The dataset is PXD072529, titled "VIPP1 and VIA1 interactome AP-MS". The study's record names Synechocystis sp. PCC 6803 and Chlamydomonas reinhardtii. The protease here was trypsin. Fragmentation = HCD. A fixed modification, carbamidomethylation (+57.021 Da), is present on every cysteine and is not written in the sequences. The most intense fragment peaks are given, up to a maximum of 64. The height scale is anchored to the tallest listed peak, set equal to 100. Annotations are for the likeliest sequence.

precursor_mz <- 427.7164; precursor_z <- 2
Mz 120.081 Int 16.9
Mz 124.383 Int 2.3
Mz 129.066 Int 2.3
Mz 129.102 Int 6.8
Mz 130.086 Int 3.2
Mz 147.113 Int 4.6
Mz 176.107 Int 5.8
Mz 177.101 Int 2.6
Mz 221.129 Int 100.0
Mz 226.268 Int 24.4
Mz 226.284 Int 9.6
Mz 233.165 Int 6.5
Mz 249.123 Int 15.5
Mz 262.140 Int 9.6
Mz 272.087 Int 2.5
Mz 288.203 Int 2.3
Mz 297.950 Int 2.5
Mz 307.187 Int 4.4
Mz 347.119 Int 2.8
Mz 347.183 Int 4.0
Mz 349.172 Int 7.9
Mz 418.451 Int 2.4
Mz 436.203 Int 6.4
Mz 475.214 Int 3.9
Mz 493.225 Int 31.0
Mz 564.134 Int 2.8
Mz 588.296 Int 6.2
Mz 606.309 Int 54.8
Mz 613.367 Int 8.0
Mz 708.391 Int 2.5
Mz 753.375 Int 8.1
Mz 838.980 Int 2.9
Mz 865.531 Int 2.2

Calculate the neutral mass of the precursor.
The expression (m/z − 1.00728) × 2 evaluates to 853.418 Da.

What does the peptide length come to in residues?
The peptide has 8 residues.

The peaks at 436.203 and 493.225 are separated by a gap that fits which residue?
The two peaks differ by 57.022; this matches glycine (G), residue mass 57.021.

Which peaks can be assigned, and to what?
221.13 [a2], 606.31 [y6], 493.23 [y5], 120.08 [imm. F], 249.12 [b2], 262.14 [y2], 753.38 [y7], 349.17 [y3], 129.10 [y1-18], 436.20 [y4], 588.30 [y6-18], 147.11 [y1], 475.21 [y5-18], 130.09 [y1-17], 347.12 [int(GSSD)]

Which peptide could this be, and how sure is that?
* TFLGSSDK: 0.99